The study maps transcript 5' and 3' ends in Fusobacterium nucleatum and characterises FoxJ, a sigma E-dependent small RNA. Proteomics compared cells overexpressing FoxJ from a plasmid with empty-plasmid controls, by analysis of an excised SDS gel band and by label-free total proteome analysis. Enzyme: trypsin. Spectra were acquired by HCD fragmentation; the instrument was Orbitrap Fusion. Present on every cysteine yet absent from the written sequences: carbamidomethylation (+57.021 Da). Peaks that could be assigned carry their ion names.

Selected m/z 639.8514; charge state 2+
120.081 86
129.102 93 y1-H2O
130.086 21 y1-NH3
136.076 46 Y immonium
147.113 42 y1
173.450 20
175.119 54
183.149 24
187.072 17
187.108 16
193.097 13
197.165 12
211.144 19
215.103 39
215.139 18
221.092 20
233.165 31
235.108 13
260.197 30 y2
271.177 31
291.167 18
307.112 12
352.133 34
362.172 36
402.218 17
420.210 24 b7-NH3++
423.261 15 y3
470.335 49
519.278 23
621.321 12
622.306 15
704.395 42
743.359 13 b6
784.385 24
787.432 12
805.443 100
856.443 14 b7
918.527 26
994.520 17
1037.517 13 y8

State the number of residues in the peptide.
The peptide has 10 residues.

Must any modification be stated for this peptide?
Nope.

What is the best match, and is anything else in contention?
1. KLEEENLYLK (firm)
Likely co-fragmented peptide: VDFITGKVEGSK (2+), giving b2 at 215.103; y3 at 291.167; b3 at 362.172; y5 at 519.278; y7 at 704.395; y8 at 805.443; y9 at 918.527